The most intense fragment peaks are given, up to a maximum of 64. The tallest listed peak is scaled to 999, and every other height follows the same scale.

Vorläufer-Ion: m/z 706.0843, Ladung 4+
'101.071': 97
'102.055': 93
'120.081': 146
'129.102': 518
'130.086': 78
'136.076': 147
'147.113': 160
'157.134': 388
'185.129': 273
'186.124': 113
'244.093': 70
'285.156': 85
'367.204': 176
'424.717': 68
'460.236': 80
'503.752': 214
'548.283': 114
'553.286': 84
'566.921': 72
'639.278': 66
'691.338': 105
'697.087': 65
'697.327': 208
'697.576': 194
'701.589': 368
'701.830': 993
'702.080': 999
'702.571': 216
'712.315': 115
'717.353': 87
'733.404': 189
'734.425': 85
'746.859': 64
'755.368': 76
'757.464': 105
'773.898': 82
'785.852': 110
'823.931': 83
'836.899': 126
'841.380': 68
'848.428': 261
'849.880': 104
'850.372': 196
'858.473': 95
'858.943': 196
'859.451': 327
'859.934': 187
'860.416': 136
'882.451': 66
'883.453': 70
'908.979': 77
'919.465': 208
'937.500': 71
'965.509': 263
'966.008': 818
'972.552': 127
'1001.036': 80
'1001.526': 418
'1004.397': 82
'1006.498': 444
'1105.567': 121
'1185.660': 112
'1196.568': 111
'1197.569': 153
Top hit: QDGKTSGMTDKYQFEVSADGKNWTK (0.90)
PTMs: none; Chemical formula: C121H185N33O43S; Error: +2.0 ppm; Explained intensity: 52%; Cleavages seen: 11 of 24; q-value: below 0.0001; Protein's organism: Akkermansia muciniphila; Measured neutral mass: 2820.308 Da
Ion assignments: 101.071 (a1); 102.055 (E immonium); 120.081 (F immonium); 129.102 (y1-H2O); 130.086 (y1-NH3); 136.076 (Y immonium); 147.113 (y1); 186.124 (internal-GK); 244.093 (b2); 367.204 (y6++); 424.717 (y7++); 460.236 (y8++); 503.752 (y9++); 548.283 (y4); 553.286 (y10++); 691.338 (y12++); 701.830 (p-NH3++++); 702.080 (p-NH3++++ isotope); 712.315 (b13-NH3++); 733.404 (y6); 746.859 (y13-NH3++); 755.368 (y13++); 785.852 (b14-NH3++); 836.899 (y14++); 848.428 (y7); 849.880 (b15-H2O++); 850.372 (b15-NH3++); 919.465 (y8); 1004.397 (b10-NH3); 1006.498 (y9); 1105.567 (y10)

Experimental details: Species sampled: Akkermansia muciniphila ATCC BAA-835. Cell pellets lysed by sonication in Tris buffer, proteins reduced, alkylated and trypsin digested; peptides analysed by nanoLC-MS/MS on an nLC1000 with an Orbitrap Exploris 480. Recorded for this sample: strain: MucT (ATCC BAA-835); material: cells; medium: basal medium; treatment: vehicle control; time: 21 h. Proteins were proteolysed with trypsin. The instrument was Orbitrap Exploris 480, and the fragmentation method was HCD.